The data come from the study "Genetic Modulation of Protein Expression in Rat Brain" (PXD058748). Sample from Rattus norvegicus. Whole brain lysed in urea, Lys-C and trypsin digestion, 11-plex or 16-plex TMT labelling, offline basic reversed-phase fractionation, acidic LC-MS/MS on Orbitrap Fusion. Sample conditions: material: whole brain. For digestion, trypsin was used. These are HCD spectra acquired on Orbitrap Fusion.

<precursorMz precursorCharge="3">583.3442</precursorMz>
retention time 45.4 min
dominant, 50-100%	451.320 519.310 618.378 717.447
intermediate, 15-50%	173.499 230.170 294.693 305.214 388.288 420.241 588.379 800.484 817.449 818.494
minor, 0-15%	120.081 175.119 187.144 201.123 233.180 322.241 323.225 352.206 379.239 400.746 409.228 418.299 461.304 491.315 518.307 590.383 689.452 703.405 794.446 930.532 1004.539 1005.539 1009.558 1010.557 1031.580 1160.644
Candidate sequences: {"[+304.2071]-DVVVTINDHK[+304.2071]": "99%"}
Theoretical neutral mass: 1747.0125 Da
Mass error: -1.0 ppm
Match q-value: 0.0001
Observed mass: 1747.011 Da
Fragment annotation:
int VT	201.12
y2^2	294.69
whole tag	305.21
y3^2	352.21
y4^2	409.23
b1	420.24
y1	451.32
a2	491.32
b2	519.31
y2	588.38
a3	590.38
b3	618.38
a4	689.45
y3	703.41
b4	717.45
b5-H2O	800.48
y4	817.45
b5	818.49
y5	930.53
y6	1031.58
b8	1160.64